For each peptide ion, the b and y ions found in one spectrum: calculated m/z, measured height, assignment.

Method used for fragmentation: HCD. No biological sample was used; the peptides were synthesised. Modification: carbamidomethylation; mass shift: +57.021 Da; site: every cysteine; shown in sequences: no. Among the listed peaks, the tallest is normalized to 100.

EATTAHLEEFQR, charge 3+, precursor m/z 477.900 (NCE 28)
175.12 7 y1
201.09 7 b2
225.63 3 y3++
303.18 11 y2
411.21 20 y6++
450.25 24 y3
479.74 57 y7++
515.26 80 y8++
565.78 100 y9++
579.29 26 y4
616.31 85 y10++
651.83 10 y11++
708.33 25 y5
821.42 24 y6
958.47 3 y7

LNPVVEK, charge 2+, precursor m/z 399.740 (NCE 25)
147.11 2 y1
228.13 31 b2
276.16 5 y2
286.18 25 y5++
343.20 2 y6++
375.22 10 y3
474.29 4 y4
571.34 100 y5
685.39 11 y6

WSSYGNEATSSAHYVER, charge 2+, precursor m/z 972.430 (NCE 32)
175.12 34 y1
274.12 16 b2
304.16 26 y2
361.15 6 b3
403.23 33 y3
566.29 41 y4
682.32 5 y12++
703.35 38 y5
710.83 17 y13++
774.39 27 y6
792.36 10 y14++
824.32 5 b7
835.87 13 y15++
861.42 32 y7
879.39 12 y16++
948.45 72 y8
1049.50 88 y9
1120.54 100 y10
1249.58 38 y11
1363.62 23 y12
1420.65 51 y13
1541.63 4 b14
1583.71 13 y14
1670.74 16 y15
1757.77 6 y16

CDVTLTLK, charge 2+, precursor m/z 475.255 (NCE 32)
147.11 46 y1
260.20 40 y2
276.06 93 b2
288.19 1 y5++
337.73 1 y6++
361.24 55 y3
375.13 25 b3
474.33 41 y4
476.18 8 b4
575.38 100 y5
589.27 2 b5
674.44 73 y6
690.31 1 b6
789.47 47 y7

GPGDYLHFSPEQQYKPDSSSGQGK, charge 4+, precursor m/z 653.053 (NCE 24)
147.11 1 y1
155.08 15 b2
204.13 2 y2
212.10 4 b3
327.13 7 b4
370.67 5 b7++
389.21 1 y4
431.70 5 y9++
444.21 4 b8++
470.56 1 y13+++
476.25 1 y5
487.72 10 b9++
490.19 2 b5
495.75 2 y10++
536.25 1 b10++
545.93 17 y15+++
563.28 1 y6
574.94 2 y16+++
577.28 3 y11++
583.27 1 b15+++
600.77 4 b11++
603.28 2 b6
615.62 1 b16+++
623.96 2 y17+++
641.31 5 y12++
650.31 3 y7
664.80 3 b12++
669.64 10 y18+++
705.34 8 y13++
707.34 6 y19+++
728.83 4 b13++
740.34 4 b7
761.69 13 y20+++
765.34 1 y8
769.86 3 y14++
800.04 9 y21+++
810.36 3 b14++
818.38 22 y15++
819.04 100 y22+++
851.39 1 y23+++
861.90 12 y16++
862.39 25 y9
874.41 1 b15++
887.40 1 b8
922.93 1 b16++
935.43 9 y17++
974.44 5 b9
990.49 1 y10
1003.96 2 y18++
1153.55 1 y11
1200.53 1 b11

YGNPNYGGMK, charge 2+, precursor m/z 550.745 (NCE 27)
147.11 5 y1
221.09 26 b2
278.15 1 y2
335.14 29 b3
335.17 2 y3
383.68 21 y7++
392.20 7 y4
432.19 8 b4
440.70 19 y8++
555.26 6 y5
669.30 7 y6
766.36 100 y7
880.40 16 y8
937.42 30 y9

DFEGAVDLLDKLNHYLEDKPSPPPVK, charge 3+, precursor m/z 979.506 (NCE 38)
147.11 8 y1
246.18 2 y2
263.10 55 b2
343.23 22 y3
392.15 14 b3
440.29 71 y4
449.17 20 b4
520.20 19 b5
537.34 100 y5
619.27 3 b6
624.37 7 y6
685.37 2 y12++
721.42 22 y7
734.30 1 b7
753.90 1 y13++
784.39 1 b14++
810.92 2 y14++
847.38 1 b8
849.52 22 y8
867.46 3 y15++
931.51 9 y16++
964.55 9 y9
989.03 4 y17++
1045.57 4 y18++
1093.59 12 y10
1102.11 3 y19++
1159.62 6 y20++
1206.67 15 y11
1209.16 4 y21++
1273.19 4 y23++
1369.74 13 y12
1506.80 6 y13
1620.84 7 y14
1733.92 2 y15

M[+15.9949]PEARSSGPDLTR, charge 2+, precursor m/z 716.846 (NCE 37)
175.12 60 y1
389.25 100 y3
522.72 12 b10++
530.28 58 y10++
643.33 33 y12++
658.35 15 y6
745.38 17 y7
832.42 39 y8
1044.44 21 b10

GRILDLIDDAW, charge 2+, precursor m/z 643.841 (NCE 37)
205.10 52 y1
214.13 5 b2
276.13 14 y2
278.17 1 b5++
327.21 3 b3
334.71 2 b6++
391.25 1 b7++
440.30 7 b4
555.32 71 b5
668.41 64 b6
781.49 14 b7
896.52 23 b8
1011.55 100 b9
1082.58 18 b10

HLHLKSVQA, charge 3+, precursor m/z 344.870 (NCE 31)
194.61 22 b3++
218.11 2 y2
251.15 100 b2
315.20 29 b5++
358.71 47 b6++
388.21 54 b3
408.25 10 b7++
501.29 38 b4
532.31 2 y5
629.39 7 b5
716.42 3 b6

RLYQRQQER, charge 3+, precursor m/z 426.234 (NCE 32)
175.12 92 y1
432.22 23 y3
433.26 23 b3
504.25 39 y7++
551.79 24 b8++
560.28 23 y4
560.80 100 y8++
561.31 49 b4

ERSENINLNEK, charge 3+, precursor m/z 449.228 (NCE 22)
147.11 3 y1
251.62 1 b4++
252.14 3 y4++
276.16 4 y2
286.15 1 b2
308.64 8 b5++
309.17 5 y5++
365.18 8 b6++
365.71 8 y6++
390.20 18 y3
422.20 3 b7++
478.74 2 b8++
502.23 10 b4
503.28 41 y4
535.76 1 b9++
616.27 100 b5
617.33 81 y5
729.35 12 b6
730.41 5 y6
843.40 4 b7
956.48 1 b8